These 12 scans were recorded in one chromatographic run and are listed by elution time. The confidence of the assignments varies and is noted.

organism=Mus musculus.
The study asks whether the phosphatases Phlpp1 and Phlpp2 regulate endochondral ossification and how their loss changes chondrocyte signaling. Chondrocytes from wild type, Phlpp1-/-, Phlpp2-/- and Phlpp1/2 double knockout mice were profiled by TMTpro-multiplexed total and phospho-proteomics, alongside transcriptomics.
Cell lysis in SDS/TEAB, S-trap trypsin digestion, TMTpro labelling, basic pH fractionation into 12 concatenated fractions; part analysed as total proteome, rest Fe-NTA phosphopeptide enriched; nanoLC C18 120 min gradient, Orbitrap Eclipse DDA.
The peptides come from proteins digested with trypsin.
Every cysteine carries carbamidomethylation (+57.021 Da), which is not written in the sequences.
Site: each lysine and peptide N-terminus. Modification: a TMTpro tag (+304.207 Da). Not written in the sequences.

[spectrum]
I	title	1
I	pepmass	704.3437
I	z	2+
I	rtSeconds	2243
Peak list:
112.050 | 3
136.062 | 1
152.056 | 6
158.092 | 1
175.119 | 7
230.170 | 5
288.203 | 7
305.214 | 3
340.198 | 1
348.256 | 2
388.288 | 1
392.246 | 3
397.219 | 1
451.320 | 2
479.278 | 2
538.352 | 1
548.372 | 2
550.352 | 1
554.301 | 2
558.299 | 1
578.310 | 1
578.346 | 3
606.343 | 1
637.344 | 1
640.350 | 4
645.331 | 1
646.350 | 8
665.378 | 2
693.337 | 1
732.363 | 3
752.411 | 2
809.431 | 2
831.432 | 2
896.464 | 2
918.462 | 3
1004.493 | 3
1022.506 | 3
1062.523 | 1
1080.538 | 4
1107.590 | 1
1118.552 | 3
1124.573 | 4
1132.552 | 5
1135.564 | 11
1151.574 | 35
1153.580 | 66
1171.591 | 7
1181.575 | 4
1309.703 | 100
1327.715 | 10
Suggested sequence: SSVSSGSGS(+79.97)LR
Chance of being right: 85%
Next best: -
From protein: Disks large homolog 1 (Dlg1, Q811D0) | Termini: one end was not made by the enzyme
Fragment ions:
158.092 → y1-NH3
175.119 → y1
288.203 → y2
305.214 → whole tag
392.246 → b1
479.278 → b2
550.352 → a3
558.299 → y6-H3PO4
578.346 → b3
645.331 → y7-H3PO4
665.378 → b4
732.363 → y8-H3PO4
752.411 → b5
809.431 → b6
831.432 → y9-H3PO4
896.464 → b7
918.462 → y10-H3PO4
1022.506 → b9-H3PO4

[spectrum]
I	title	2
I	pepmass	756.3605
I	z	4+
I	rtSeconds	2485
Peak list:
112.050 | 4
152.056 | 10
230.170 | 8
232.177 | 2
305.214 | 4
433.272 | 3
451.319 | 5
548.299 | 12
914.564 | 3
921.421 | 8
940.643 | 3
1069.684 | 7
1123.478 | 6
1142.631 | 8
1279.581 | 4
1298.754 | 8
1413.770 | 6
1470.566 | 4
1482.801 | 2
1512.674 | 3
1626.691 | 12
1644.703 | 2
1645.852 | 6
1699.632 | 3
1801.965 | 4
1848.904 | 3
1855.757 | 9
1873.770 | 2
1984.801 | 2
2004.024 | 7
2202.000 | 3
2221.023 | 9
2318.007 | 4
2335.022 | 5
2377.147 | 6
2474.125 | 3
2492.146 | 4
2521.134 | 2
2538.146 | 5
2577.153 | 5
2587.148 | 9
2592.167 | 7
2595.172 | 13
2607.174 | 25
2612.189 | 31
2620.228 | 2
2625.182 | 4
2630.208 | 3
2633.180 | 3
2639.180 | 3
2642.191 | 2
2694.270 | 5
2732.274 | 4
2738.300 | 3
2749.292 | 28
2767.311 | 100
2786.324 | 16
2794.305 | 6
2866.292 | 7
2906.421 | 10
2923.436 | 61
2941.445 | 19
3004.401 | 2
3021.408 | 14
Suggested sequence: QN(+0.98)GS(+79.97)NDSDRYSDNDEGKK
Chance of being right: 75%
Next best: -
Fragment ions:
305.214 → whole tag
433.272 → b1
451.319 → y1
548.299 → b2
940.643 → y3
1069.684 → y4
1298.754 → y6
1413.770 → y7
1482.801 → y8-H2O
1626.691 → b12-H3PO4
1645.852 → y9-H2O
1801.965 → y10-H2O
1855.757 → b14-H3PO4
1984.801 → b15-H3PO4
2004.024 → y12-H2O
2377.147 → y16-H3PO4
2474.125 → b17-H3PO4

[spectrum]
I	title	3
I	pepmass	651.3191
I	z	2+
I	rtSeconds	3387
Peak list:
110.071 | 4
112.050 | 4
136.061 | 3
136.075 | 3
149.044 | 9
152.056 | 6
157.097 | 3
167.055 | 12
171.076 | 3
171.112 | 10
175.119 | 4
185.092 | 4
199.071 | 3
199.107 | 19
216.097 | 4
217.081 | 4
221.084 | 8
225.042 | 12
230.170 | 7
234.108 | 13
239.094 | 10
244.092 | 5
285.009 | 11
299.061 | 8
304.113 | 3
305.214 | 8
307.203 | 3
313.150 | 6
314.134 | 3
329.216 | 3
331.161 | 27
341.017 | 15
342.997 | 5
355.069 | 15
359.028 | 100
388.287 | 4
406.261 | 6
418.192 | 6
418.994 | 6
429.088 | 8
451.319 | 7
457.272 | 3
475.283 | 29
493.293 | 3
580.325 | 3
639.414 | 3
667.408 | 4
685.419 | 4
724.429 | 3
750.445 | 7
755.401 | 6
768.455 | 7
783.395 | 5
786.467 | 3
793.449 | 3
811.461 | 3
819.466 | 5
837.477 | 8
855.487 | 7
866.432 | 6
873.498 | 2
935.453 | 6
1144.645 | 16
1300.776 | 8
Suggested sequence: TS(+79.97)PLTSPTN
Chance of being right: 98%
Next best: -
From protein: CLIP-associating protein 1 (Clasp1, Q80TV8) | Termini: one end was not made by the enzyme
Fragment ions:
216.097 → y2-H2O
217.081 → y2-NH3
234.108 → y2
305.214 → whole tag
313.150 → y3-H2O
314.134 → y3-NH3
331.161 → y3
406.261 → b1
418.192 → y4
475.283 → b2-H3PO4
685.419 → b4-H3PO4
755.401 → a4
783.395 → b4
786.467 → b5-H3PO4
866.432 → b5-H2O
873.498 → b6-H3PO4

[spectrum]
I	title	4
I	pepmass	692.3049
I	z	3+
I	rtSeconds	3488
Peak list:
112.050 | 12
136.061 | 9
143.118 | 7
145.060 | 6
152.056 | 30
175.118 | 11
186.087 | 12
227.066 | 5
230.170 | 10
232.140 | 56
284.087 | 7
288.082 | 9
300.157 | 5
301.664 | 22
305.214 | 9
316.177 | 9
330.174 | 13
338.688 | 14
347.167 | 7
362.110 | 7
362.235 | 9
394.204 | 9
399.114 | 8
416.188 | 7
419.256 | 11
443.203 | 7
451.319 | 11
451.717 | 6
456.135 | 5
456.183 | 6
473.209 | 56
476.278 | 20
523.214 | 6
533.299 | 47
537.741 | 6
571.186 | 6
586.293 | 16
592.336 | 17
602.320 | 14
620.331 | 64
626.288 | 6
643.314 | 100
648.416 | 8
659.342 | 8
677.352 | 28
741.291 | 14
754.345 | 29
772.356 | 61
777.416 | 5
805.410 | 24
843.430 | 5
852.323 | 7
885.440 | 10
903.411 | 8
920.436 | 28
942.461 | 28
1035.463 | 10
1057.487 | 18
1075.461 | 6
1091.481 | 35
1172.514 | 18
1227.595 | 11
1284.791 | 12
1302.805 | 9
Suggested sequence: GGGGSGQDN(+0.98)GLEGLGS(+79.97)DGR
Chance of being right: 90%
Next best: -
From protein: U1 small nuclear ribonucleoprotein 70 kDa (Snrnp70, Q62376)
Fragment ions:
145.060 → int(GS)
175.118 → y1
186.087 → int(GQ)
232.140 → y2
288.082 → int(DN(+0.98)G)
300.157 → int(GLE)
305.214 → whole tag
347.167 → y3
362.235 → b1
416.188 → y4-H3PO4
419.256 → b2
473.209 → y5-H3PO4
476.278 → b3
533.299 → b4
571.186 → y5
586.293 → y6-H3PO4
592.336 → a5
602.320 → b5-H2O
620.331 → b5
643.314 → y7-H3PO4
659.342 → b6-H2O
677.352 → b6
741.291 → y7
772.356 → y8-H3PO4
777.416 → a7
805.410 → b7
852.323 → y8-H2O
885.440 → y9-H3PO4
903.411 → b8-NH3
920.436 → b8
942.461 → y10-H3PO4
1035.463 → b9
1057.487 → y11-H3PO4
1075.461 → b10-NH3
1172.514 → y12-H3PO4

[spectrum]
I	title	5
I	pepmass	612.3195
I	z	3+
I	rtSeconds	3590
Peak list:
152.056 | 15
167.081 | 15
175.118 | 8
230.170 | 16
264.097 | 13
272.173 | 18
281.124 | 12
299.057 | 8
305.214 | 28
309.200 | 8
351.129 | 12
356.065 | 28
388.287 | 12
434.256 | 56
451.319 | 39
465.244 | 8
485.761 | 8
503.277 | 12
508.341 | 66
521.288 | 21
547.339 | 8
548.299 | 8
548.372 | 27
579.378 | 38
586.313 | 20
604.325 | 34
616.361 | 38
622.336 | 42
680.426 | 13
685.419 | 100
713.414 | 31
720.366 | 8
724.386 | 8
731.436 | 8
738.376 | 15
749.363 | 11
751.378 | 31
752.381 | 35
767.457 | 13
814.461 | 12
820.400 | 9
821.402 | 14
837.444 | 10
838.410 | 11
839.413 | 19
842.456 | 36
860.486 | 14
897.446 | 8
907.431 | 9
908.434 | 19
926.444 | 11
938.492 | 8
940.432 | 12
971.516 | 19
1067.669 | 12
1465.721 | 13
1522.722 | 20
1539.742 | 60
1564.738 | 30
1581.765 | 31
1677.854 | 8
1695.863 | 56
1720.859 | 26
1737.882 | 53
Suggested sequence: ELS(+79.97)PEQSTAGK
Chance of being right: 99%
Next best: -
From protein: Guanine nucleotide-binding protein-like 3 (Gnl3, Q8CI11)
Fragment ions:
305.214 → whole tag
434.256 → b1
451.319 → y1
508.341 → y2
547.339 → b2
579.378 → y3
616.361 → b3-H3PO4
680.426 → y4
713.414 → b4-H3PO4
767.457 → y5
842.456 → b5-H3PO4
940.432 → b5

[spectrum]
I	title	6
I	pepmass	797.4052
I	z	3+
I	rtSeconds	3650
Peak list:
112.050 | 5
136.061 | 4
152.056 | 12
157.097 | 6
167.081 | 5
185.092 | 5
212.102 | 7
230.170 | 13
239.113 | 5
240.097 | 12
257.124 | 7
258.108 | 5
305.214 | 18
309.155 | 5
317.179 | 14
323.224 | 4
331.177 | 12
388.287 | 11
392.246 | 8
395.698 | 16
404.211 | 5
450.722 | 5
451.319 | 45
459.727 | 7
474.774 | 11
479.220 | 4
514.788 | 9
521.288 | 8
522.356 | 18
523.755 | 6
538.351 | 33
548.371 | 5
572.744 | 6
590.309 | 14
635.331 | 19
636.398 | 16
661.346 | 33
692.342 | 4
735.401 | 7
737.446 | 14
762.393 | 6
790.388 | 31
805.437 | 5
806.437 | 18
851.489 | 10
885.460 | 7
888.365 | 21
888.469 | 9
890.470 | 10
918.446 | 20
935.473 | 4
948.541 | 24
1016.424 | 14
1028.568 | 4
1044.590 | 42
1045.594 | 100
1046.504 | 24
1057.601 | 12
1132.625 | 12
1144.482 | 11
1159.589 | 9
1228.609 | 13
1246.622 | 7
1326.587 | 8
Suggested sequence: SES(+79.97)AEQQISPPNTNAK with an M+1 precursor
Chance of being right: 99%
Next best: -
From protein: Transcription factor HIVEP2 (Hivep2, Q3UHF7)
Fragment ions:
157.097 → int(SP-CO)
167.081 → int(SP-H2O)
185.092 → int(SP)
212.102 → int(PN)
240.097 → int(EQ-H2O)
257.124 → int(QQ)
258.108 → int(EQ)
305.214 → whole tag
309.155 → int(PPN)
392.246 → b1
451.319 → y1
474.774 → y6++
514.788 → y7-NH3++
521.288 → b2
522.356 → y2
590.309 → b3-H3PO4
636.398 → y3
661.346 → b4-H3PO4
737.446 → y4
790.388 → b5-H3PO4
851.489 → y5
888.365 → b5
918.446 → b6-H3PO4
948.541 → y6
1016.424 → b6
1028.568 → y7-NH3
1045.594 → y7
1046.504 → b7-H3PO4
1132.625 → y8
1144.482 → b7
1159.589 → b8-H3PO4
1246.622 → b9-H3PO4
1326.587 → b9-H2O

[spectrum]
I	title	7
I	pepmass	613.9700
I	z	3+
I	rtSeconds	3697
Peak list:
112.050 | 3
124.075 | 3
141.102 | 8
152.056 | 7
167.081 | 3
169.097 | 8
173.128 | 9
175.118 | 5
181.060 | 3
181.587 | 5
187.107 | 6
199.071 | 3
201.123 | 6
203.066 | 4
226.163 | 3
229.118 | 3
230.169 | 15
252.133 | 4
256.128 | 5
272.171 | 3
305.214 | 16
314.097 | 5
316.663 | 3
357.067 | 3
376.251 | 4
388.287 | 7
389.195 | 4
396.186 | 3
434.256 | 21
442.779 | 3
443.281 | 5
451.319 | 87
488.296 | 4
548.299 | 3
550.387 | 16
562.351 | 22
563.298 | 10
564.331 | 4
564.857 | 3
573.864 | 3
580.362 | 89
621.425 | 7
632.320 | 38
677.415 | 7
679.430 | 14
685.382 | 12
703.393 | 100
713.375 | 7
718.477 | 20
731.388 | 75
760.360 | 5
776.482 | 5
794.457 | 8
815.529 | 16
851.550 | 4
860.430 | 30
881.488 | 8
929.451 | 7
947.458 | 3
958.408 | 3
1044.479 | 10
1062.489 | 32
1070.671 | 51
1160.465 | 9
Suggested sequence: EES(+79.97)VESDVEK with an M+1 precursor
Chance of being right: 99%
Next best: -
From protein: Protein ITPRID2 (Itprid2, Q922B9)
Fragment ions:
201.123 → int(VE-CO)
203.066 → int(SD)
226.163 → y1++
229.118 → int(VE)
305.214 → whole tag
434.256 → b1
451.319 → y1
562.351 → y2-H2O
563.298 → b2
580.362 → y2
632.320 → b3-H3PO4
679.430 → y3
731.388 → b4-H3PO4
794.457 → y4
860.430 → b5-H3PO4
881.488 → y5
947.458 → b6-H3PO4
958.408 → b5
1062.489 → b7-H3PO4
1160.465 → b7

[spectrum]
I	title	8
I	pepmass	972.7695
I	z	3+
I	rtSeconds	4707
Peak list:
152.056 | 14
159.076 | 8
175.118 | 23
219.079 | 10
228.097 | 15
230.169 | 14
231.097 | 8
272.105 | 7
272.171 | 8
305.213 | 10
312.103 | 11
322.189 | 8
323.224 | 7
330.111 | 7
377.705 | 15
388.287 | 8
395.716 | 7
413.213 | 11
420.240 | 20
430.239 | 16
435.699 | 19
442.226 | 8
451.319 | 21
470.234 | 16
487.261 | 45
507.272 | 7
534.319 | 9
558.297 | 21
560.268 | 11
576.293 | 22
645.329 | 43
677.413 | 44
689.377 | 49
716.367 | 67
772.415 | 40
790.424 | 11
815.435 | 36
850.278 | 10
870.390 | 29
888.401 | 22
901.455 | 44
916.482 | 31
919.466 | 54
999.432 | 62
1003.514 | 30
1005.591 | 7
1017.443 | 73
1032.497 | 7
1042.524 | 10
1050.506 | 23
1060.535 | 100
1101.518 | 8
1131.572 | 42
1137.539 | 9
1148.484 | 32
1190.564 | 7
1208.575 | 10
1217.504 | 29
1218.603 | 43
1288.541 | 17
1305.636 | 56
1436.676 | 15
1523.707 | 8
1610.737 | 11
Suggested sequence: DSS(+79.97)LTEMSASSMSSAGSTVASAGPSAR
Chance of being right: 90%
Next best: DS(+79.97)SLTEMSASSMSSAGSTVASAGPSAR (5%)
The peaks do not settle the modification site.
From protein: Serine/threonine-protein kinase MARK1 (Mark1, Q8VHJ5)
Fragment ions (top candidate):
159.076 → int(SA)
175.118 → y1
219.079 → int(MS)
231.097 → int(TE)
305.213 → whole tag
413.213 → y4-NH3
420.240 → b1
430.239 → y4
470.234 → y5-NH3
487.261 → y5
507.272 → b2
558.297 → y6
576.293 → b3-H3PO4
645.329 → y7
689.377 → b4-H3PO4
716.367 → y8
790.424 → b5-H3PO4
815.435 → y9
870.390 → b5-H2O
888.401 → b5
916.482 → y10
919.466 → b6-H3PO4
999.432 → b6-H2O
1003.514 → y11
1017.443 → b6
1042.524 → y12-H2O
1050.506 → b7-H3PO4
1060.535 → y12
1131.572 → y13
1137.539 → b8-H3PO4
1148.484 → b7
1208.575 → b9-H3PO4
1217.504 → b8-H2O
1218.603 → y14
1288.541 → b9-H2O
1305.636 → y15
1436.676 → y16
1523.707 → y17
1610.737 → y18

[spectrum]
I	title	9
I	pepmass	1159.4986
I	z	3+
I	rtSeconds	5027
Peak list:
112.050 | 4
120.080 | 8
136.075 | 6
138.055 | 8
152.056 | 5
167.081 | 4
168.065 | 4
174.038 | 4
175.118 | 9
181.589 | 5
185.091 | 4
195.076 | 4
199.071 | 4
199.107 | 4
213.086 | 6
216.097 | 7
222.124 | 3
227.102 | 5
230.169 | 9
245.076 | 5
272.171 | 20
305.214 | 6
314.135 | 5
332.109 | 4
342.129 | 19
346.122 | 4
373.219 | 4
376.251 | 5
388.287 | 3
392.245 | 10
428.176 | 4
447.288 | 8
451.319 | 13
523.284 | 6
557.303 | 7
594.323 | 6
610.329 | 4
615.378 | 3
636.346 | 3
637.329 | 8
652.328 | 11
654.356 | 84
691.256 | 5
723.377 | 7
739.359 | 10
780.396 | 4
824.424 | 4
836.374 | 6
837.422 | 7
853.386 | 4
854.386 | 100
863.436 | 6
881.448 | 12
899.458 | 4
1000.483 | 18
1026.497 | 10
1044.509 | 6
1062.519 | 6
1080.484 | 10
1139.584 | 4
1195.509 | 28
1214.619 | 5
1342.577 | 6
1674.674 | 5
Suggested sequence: SMESDPEDFSDETNTETLYGTS(+79.97)PPSTPR with an M+2 precursor
Chance of being right: 80%
Next best: SMESDPEDFSDETNTET(+79.97)LYGTSPPSTPR with an M+2 precursor (5%)
The peaks do not settle the modification site.
Fragment ions (top candidate):
120.080 → Imm-F
136.075 → Imm-Y
167.081 → int(PS-H2O)
175.118 → y1
185.091 → int(PS)
199.107 → int(TP)
213.086 → int(DP)
216.097 → int(TN)
227.102 → int(PE)
245.076 → int(ED)
272.171 → y2
305.214 → whole tag
332.109 → int(ESD)
342.129 → int(DPE)
346.122 → int(DET)
373.219 → y3
392.245 → b1
523.284 → b2
557.303 → y5
636.346 → y6-H2O
637.329 → y6-NH3
652.328 → b3
654.356 → y6
691.256 → int(PEDFSD)
723.377 → y7-H3PO4
739.359 → b4
824.424 → y8-H3PO4
836.374 → b5-H2O
854.386 → b5
881.448 → y9-H3PO4
1044.509 → y10-H3PO4
1080.484 → b7
1195.509 → b8
1342.577 → b9

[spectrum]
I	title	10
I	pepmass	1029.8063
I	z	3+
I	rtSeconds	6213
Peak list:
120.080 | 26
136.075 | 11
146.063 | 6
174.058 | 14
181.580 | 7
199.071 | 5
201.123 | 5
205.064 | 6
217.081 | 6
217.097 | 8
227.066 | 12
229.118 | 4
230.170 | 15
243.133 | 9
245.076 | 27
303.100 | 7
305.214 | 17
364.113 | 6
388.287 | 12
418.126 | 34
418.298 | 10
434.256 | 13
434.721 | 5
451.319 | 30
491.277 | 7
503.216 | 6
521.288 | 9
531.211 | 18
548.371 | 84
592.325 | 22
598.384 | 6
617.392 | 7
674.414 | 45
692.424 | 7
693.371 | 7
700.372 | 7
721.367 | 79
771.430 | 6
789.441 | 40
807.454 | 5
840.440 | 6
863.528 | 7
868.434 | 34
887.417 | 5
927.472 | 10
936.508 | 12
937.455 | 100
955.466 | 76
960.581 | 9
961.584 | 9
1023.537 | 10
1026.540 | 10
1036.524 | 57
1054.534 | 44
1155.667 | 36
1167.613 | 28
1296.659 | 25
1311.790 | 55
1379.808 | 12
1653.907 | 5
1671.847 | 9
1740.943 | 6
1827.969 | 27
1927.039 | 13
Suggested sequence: ESAEFSVLEYSEM(+15.99)GS(+79.97)SFN(+0.98)GSPK
Chance of being right: 90%
Next best: -
From protein: Reticulon-4 (Rtn4, Q99P72)
Fragment ions:
120.080 → Imm-F
136.075 → Imm-Y
199.071 → int(SE-H2O)
205.064 → int(M(+15.99)G)
217.081 → int(SE)
243.133 → int(LE)
305.214 → whole tag
434.256 → b1
451.319 → y1
521.288 → b2
548.371 → y2
592.325 → b3
617.392 → y3-H2O
674.414 → y4-H2O
692.424 → y4
693.371 → a4
721.367 → b4
789.441 → y5-H2O
807.454 → y5
840.440 → a5
868.434 → b5
927.472 → a6
936.508 → y6-H2O
937.455 → b6-H2O
955.466 → b6
1023.537 → y7-H2O
1026.540 → a7
1036.524 → b7-H2O
1054.534 → b7
1167.613 → b8
1296.659 → b9

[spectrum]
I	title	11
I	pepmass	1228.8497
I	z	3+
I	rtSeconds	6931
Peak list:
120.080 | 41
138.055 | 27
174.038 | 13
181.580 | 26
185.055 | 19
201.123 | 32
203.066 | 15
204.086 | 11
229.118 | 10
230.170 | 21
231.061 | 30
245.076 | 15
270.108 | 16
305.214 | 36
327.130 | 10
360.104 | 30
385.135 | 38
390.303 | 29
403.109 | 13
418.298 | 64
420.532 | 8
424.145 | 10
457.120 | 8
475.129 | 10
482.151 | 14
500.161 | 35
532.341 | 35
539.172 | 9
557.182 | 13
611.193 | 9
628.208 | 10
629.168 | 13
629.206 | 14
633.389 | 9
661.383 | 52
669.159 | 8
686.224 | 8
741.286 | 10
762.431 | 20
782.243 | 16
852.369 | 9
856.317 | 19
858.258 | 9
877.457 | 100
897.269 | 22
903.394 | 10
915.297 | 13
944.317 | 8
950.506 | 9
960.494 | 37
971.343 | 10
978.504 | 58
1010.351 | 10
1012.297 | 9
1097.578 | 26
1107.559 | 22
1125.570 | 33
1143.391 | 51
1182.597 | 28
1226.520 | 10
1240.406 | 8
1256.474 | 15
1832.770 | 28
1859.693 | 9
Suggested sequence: INETDTFGPGDDDEIQFDDIGDDDEDIDDI and a sodium ion in place of a proton (+21.982 Da), position not fixed by the fragments
Chance of being right: 40%
Next best: -
Fragment ions:
120.080 → Imm-F
203.066 → int(DD-CO)
229.118 → y2-H2O
231.061 → int(DD)
245.076 → int(DE)
270.108 → int(PGD)
305.214 → whole tag
327.130 → int(GPGD)
360.104 → int(DDE)
385.135 → int(PGDD)
390.303 → a1
403.109 → int(GDDD)
418.298 → b1
475.129 → int(DDDE)
500.161 → int(PGDDD)
532.341 → b2
629.206 → int(PGDDDE)
633.389 → a3
661.383 → b3
741.286 → y6
762.431 → b4
856.317 → y7
877.457 → b5
950.506 → a6
960.494 → b6-H2O
971.343 → y8
978.504 → b6
1097.578 → a7
1107.559 → b7-H2O
1125.570 → b7
1143.391 → y10
1182.597 → b8
1256.474 → y11

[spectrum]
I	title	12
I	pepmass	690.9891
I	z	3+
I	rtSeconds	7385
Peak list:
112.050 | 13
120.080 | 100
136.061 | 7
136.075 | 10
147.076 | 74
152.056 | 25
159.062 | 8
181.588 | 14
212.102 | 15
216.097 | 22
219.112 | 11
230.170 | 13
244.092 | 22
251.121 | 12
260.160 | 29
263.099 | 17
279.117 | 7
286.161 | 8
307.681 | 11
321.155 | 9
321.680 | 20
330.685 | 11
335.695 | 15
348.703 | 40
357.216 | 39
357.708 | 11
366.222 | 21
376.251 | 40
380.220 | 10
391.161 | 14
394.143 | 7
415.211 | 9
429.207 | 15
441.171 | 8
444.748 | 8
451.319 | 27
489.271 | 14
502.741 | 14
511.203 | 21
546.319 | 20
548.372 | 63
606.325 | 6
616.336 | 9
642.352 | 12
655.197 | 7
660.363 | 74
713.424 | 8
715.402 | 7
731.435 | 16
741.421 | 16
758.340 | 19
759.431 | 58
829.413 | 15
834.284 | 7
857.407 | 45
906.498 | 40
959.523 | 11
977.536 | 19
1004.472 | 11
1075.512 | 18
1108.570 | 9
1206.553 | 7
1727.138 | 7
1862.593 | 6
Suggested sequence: ATS(+79.97)NVFAMFDQSQIQ
Chance of being right: 75%
Next best: AT(+79.97)SNVFAMFDQSQIQ (25%)
The peaks do not settle the modification site.
Fragment ions (top candidate):
120.080 → Imm-F
147.076 → y1
216.097 → int(QS)
219.112 → int(FA)
244.092 → int(DQ)
251.121 → int(MF-CO)
260.160 → y2
279.117 → int(MF)
376.251 → b1
391.161 → int(FDQ)
394.143 → int(MFD)
546.319 → b3-H3PO4
660.363 → b4-H3PO4
758.340 → b4
759.431 → b5-H3PO4
829.413 → a5
857.407 → b5
906.498 → b6-H3PO4
977.536 → b7-H3PO4
1004.472 → b6
1075.512 → b7
1108.570 → b8-H3PO4
1206.553 → b8